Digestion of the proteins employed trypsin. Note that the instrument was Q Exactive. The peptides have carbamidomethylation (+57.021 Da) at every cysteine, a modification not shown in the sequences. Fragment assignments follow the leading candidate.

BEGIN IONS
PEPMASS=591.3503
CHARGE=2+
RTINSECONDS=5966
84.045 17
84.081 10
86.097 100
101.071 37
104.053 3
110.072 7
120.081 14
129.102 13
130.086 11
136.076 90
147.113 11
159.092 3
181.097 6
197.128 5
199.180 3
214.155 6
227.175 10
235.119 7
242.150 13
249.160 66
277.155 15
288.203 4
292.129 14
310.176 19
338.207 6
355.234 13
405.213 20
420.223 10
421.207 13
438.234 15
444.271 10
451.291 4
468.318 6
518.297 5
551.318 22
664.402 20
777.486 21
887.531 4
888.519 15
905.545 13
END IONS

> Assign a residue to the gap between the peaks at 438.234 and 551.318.
Subtraction gives 113.084, which matches the residue mass of leucine or isoleucine (L/I) (113.084).

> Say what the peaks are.
147.11: y1; 310.18: y2; 438.23: y3; 551.32: y4; 664.40: y5; 777.49: y6; 905.55: y7; 277.16: b2; 405.21: b3; 518.30: b4; 129.10: y1-18; 130.09: y1-17; 420.22: y3-18; 421.21: y3-17; 888.52: y7-17; 249.16: a2; 199.18: int. LL-28; 214.16: int. QL-28; 227.18: int. LL; 242.15: int. QL; 292.13: int. YQ; 355.23: int. QLL; 468.32: int. QLLL; 84.05: imm. Q-17; 84.08: imm. K-17; 86.10: imm. L/I; 101.07: imm. Q; 136.08: imm. Y

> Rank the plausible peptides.
LYQLLLQYK, near certain, 99%

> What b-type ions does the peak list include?
b2, b3 and b4.